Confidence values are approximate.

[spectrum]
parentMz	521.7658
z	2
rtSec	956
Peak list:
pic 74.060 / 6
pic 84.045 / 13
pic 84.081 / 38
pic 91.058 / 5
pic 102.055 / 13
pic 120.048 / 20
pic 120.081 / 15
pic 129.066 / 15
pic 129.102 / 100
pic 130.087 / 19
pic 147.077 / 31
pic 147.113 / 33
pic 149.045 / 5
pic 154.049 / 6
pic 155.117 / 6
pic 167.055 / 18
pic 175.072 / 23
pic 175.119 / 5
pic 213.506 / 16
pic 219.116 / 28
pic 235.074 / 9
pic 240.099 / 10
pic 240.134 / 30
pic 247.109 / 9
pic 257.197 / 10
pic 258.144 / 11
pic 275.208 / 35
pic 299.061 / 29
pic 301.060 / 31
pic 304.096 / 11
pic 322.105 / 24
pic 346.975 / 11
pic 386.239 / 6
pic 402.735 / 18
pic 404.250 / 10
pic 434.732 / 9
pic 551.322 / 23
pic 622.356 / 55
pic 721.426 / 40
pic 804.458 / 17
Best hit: SSM[Oxidation]VAFEKK (prob. 0.99)
Precursor mass error: +0.5 ppm
Explained intensity: 78%
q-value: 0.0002
Protein match: Myosin motor domain-containing protein (DPMN_026642, A0A9D4RDQ0)
Location: 1334-1342
Protein's organism: Dreissena polymorpha
Precursor neutral mass: 1041.517 Da
Fragment assignments: Imm-E-H2O = 84.045, Imm-K-NH3 = 84.081, Imm-E = 102.055, Imm-F = 120.081, y1-H2O = 129.102, y1-NH3 = 130.087, a2 = 147.077, y1 = 147.113, b2 = 175.072, M[Oxidation]V-CO internal = 219.116, SM[Oxidation] internal = 235.074, EK-H2O internal = 240.134, M[Oxidation]V internal = 247.109, y2-H2O = 257.197, EK internal = 258.144, y2 = 275.208, b3-H2O = 304.096, b3 = 322.105, y3-H2O = 386.239, y7-CH4SO++ = 402.735, y3 = 404.250, y7++ = 434.732, y4 = 551.322, y5 = 622.356, y6 = 721.426, y7-CH4SO = 804.458

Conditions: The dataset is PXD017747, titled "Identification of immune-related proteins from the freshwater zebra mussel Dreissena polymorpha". Species sampled: Dreissena polymorpha. Digestion: trypsin. Acquisition was done on Q Exactive HF.